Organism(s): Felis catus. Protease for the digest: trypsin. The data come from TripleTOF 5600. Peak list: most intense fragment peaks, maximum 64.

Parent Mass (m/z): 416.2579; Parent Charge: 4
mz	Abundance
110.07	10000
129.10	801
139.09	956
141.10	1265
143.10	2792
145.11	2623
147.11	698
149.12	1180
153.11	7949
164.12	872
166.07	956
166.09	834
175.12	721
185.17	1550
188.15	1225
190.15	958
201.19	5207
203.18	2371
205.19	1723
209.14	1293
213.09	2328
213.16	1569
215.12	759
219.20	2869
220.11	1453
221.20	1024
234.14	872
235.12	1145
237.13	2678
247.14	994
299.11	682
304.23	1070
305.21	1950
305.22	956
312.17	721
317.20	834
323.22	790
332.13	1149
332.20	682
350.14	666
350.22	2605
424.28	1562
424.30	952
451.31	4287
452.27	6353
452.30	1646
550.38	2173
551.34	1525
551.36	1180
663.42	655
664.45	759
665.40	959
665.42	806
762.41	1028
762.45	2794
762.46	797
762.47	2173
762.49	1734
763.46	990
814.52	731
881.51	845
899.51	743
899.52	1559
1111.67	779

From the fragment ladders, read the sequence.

Neutral precursor mass: 1661.002 Da, from m/z 416.2579 at charge 4+.

y series, read from the C-terminus, beginning at water plus a proton (19.018):
y1 451.31: +432.29 = K(+304.21)
y2 550.38: +99.07 = V
y3 665.42: +115.04 = D
y4 762.47: +97.05 = P
y5 899.52: +137.05 = H
y7 1111.67: +212.15 = a gap that could be L/I + V
Gap from the last y ion to MH+: 550.34 = a gap that could be F + V, after taking off the terminal +304.21

b ladder, read from the N-terminal end, beginning with a proton (1.007):
b1 452.27: +451.26 = F with the terminal +304.21
b2 551.36: +99.09 = V
b3 664.45: +113.09 = L/I

From b 664.45, y 899.52 and the neutral mass: 99.05 = V

Spectrum assigned to (+304.21)-FVLVHPDVK(+304.21) (calc. 1661.013 Da). The steps do not tell L from I, so the letters chosen there are not shown by the ladders.

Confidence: 99%
Identified fragments:
mz,ion
110.07,immonium H
350.14,int HPD
424.28,a1
451.31,y1
452.27,b1
550.38,y2
551.36,b2
664.45,b3
665.42,y3
762.47,y4
881.51,y5-H2O
899.52,y5
1111.67,y7